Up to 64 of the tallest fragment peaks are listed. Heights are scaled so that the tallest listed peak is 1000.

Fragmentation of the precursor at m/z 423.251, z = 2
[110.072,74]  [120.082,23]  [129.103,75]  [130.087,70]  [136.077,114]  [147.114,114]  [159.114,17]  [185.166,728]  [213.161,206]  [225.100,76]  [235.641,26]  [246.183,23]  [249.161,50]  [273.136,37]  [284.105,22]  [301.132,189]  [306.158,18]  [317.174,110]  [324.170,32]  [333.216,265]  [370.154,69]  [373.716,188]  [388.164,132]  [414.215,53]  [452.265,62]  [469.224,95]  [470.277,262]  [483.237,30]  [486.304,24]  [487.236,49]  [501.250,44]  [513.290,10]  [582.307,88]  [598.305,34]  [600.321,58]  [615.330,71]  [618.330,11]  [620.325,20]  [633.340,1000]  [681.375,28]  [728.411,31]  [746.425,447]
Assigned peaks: 147.114 (y1) | 246.183 (y2) | 333.216 (y3) | 470.277 (y4) | 235.641 (y4++) | 633.340 (y5) | 317.174 (y5++) | 746.425 (y6) | 373.716 (y6++) | 213.161 (b2) | 513.290 (b4) | 600.321 (b5) | 129.103 (y1-H2O) | 130.087 (y1-NH3) | 452.265 (y4-H2O) | 615.330 (y5-H2O) | 728.411 (y6-H2O) | 582.307 (b5-H2O) | 681.375 (b6-H2O) | 185.166 (a2) | 225.100 (internal HS) | 273.136 (internal YH-CO) | 301.132 (internal YH) | 306.158 (internal HSV-H2O) | 324.170 (internal HSV) | 370.154 (internal YHS-H2O) | 388.164 (internal YHS) | 414.215 (internal LYH) | 487.236 (internal YHSV) | 501.250 (internal LYHS) | 110.072 (H immonium) | 136.077 (Y immonium)
Peptide: VLYHSVK [almost certain, 99%]
Backbone bonds with an ion: 6 of 6
Order not fixed by the main ion series: none

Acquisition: The origin of the sample is Homo sapiens. The fragmentation method was HCD.